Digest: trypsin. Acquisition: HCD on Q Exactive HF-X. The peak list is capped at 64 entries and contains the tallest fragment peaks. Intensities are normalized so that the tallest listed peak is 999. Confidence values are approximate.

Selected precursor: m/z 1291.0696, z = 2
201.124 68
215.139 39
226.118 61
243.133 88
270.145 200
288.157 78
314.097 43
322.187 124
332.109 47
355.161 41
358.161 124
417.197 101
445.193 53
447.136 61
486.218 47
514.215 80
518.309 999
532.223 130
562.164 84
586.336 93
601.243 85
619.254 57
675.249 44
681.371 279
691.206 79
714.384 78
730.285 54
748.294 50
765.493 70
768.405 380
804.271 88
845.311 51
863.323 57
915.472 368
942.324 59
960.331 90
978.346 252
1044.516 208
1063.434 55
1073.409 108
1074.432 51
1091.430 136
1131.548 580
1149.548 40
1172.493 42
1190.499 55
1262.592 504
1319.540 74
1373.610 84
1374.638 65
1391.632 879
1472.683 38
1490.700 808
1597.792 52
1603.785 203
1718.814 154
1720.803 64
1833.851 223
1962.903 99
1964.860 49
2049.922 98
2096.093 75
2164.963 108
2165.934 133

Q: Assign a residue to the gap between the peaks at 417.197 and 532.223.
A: The spacing comes out at 115.026. That corresponds to aspartate (D), residue mass 115.027.

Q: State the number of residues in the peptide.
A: 22 residues in total.

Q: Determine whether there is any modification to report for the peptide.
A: No.

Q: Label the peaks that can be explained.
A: 322.187 is y2 +FR, 518.309 is y4 +PV, 681.371 is y5 +Y, 768.405 is y6 +S, 915.472 is y7 +F, 1044.516 is y8 +E, 1131.548 is y9 +S, 1262.592 is y10 +M, 1391.632 is y11 +E, 1490.700 is y12 +V, 1603.785 is y13 +I, 1718.814 is y14 +D, 1833.851 is y15 +D, 1962.903 is y16 +E, 2049.922 is y17 +S, 2164.963 is y18 +D, 288.157 is b3 +SSL, 417.197 is b4 +E, 532.223 is b5 +D, 619.254 is b6 +S, 748.294 is b7 +E, 863.323 is b8 +D, 978.346 is b9 +D, 1091.430 is b10 +I, 1190.499 is b11 +V, 1319.540 is b12 +E, 1373.610 is y11-H2O, 1472.683 is y12-H2O, 270.145 is b3-H2O, 514.215 is b5-H2O, 601.243 is b6-H2O, 730.285 is b7-H2O, 845.311 is b8-H2O, 960.331 is b9-H2O, 1073.409 is b10-H2O, 1172.493 is b11-H2O, 201.124 is internal SL, 215.139 is internal LE-CO, 243.133 is internal LE, 314.097 is internal EDS-H2O, 332.109 is internal EDS, 358.161 is internal LED, 445.193 is internal SLED, 447.136 is internal DSED

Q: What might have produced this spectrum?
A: SSLEDSEDDIVEMSEFSYPVFR 99%

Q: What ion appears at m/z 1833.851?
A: The ion y15 gives the peak at m/z 1833.851; it corresponds to the last 15 residues (DDIVEMSEFSYPVFR), charge 1+.

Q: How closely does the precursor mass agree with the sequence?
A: The theoretical value, m/z 1291.0680, yields a relative error of +1.3 ppm.

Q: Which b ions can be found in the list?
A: b3, b4, b5, b6, b7, b8, b9, b10, b11 and b12.